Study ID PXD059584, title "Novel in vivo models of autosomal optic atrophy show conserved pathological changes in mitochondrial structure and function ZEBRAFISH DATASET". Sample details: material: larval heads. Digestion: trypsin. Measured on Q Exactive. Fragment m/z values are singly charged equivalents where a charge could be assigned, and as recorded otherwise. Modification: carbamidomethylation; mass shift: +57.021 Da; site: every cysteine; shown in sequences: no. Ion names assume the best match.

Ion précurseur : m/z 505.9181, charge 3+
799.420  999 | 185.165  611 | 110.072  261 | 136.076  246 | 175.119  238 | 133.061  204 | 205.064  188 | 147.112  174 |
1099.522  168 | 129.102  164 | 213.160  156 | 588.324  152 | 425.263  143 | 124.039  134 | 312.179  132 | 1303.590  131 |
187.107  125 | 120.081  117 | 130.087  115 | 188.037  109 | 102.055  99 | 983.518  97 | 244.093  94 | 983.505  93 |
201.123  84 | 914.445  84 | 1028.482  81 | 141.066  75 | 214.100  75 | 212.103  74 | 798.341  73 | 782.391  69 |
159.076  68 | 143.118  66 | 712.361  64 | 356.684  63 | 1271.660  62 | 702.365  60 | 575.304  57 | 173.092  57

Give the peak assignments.
y1 +R (175.119); y2 +H (312.179); y3 +L (425.263); y4 +Y (588.324); y5 +N (702.365); y6 +P (799.420); y7 +D (914.445); y8 +N (1028.482); y9 +A (1099.522); y11 +GM(+15.99) (1303.590); b2 +VL (213.160); y6-NH3 (782.391); a2 (185.165); int. GM(+15.99) (205.064); int. PN (212.103); H immonium (110.072); Y immonium (136.076)

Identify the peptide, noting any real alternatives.
1. VLGM(+15.99)ANDPNYLHR, high

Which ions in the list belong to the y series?
y1, y2, y3, y4, y5, y6, y7, y8, y9 and y11.

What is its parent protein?
Protein phosphatase 2, regulatory subunit A, beta a (ppp2r1ba, A5PMV7), residues 486 to 498.

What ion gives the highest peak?
At m/z 799.420 the ion is y6, which denotes the last 6 residues (PNYLHR), charge 1+.

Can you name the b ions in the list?
b2.